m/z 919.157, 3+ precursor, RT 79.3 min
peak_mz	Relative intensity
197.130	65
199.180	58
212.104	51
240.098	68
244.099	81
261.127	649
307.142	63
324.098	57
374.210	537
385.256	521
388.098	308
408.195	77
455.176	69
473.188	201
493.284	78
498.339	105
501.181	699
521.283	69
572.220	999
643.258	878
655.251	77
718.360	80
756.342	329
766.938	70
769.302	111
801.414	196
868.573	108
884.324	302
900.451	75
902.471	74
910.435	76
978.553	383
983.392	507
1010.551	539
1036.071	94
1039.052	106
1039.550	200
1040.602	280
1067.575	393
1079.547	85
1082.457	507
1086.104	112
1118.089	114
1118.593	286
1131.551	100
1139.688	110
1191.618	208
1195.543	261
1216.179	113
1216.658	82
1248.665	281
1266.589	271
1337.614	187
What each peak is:
y3 +PIR 385.256
y4 +I 498.339
y7 +ELK 868.573
y9 +GD 1040.602
y10 +V 1139.688
y19^2+ 1010.551
y20^2+ +G 1039.052
y21^2+ +G 1067.575
y22^2+ +T 1118.089
y23^2+ +F 1191.618
b2 +IM[+15.9949] 261.127
b3 +L 374.210
b4 +F 521.283
y19-CH4SO^2+ 978.553
b2-CH4SO 197.130
b7-H2O 718.360
a4 493.284
int(GGP) 212.104
int(M[+15.9949]LF) 408.195
y20^2+ iso1 1039.550
y22^2+ iso1 1118.593
Likeliest peptide: IM[+15.9949]LFTGGPPTQGPGM[+15.9949]VVGDELKIPIR (strong, 90%)
Modified residues: oxidation on M2 and oxidation on M15
Theoretical neutral mass: 2754.4448 Da
Matched intensity: 40%
Species: Homo sapiens
Neutral mass: 2754.449 Da

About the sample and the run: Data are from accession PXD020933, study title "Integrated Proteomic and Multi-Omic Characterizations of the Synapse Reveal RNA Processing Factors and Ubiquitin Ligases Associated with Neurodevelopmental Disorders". Organisms in this study: Homo sapiens and Mus musculus. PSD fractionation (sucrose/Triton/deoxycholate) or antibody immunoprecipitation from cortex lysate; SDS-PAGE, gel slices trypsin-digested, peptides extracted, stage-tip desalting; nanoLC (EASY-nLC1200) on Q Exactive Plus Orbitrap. Experimental condition: strain: hiPSC-derived induced neurons; material: induced neurons; time: 3 weeks; extract: postsynaptic density fraction. Protein cleavage by trypsin. Precursor fragmentation: HCD.